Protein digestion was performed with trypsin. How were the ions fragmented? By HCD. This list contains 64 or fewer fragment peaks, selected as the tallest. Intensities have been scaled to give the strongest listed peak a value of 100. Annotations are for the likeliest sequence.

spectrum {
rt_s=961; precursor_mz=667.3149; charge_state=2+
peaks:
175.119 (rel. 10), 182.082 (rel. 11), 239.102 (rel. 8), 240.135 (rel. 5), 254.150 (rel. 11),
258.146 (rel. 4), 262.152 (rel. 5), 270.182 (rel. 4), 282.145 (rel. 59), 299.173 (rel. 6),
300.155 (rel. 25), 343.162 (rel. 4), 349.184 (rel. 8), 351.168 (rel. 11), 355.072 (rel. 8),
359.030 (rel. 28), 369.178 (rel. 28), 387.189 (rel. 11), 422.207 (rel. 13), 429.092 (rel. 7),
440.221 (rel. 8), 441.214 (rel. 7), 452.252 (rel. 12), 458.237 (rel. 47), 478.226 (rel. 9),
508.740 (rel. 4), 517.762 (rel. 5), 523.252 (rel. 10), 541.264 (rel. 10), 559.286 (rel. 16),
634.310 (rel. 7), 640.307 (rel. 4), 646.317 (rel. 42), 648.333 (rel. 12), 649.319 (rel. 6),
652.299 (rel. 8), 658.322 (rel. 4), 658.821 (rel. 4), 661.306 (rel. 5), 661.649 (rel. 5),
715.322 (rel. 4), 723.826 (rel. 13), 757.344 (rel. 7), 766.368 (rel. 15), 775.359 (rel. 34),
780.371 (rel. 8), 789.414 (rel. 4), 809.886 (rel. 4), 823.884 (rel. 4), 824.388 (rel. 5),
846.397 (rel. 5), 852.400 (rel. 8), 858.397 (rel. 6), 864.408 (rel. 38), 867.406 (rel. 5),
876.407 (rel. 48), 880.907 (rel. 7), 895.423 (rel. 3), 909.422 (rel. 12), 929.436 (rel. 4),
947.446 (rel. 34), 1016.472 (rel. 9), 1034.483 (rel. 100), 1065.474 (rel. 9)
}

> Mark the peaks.
1034.483 is y10; 282.145 is b2-H2O; 458.237 is y4; 646.317 is y6; 947.446 is y9; 369.178 is b3-H2O; 300.155 is b2; 559.286 is y5; 387.189 is b3; 175.119 is y1; 541.264 is b5-H2O; 478.226 is b9-H2O^2; 1016.472 is y10-H2O; 441.214 is y4-NH3; 757.344 is b7-H2O; 508.740 is y10-H2O^2; 343.162 is internal STPG; 929.436 is y9-H2O

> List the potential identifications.
[+42.0106]-EKSATESTPGER
Match confidence: 98%
Competing matches: none found

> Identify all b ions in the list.
b2 and b3.

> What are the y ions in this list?
y1, y4, y5, y6, y9 and y10.

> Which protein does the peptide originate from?
Chromodomain-helicase-DNA-binding protein 3 (CHD3, Q12873), residues 1639 to 1650.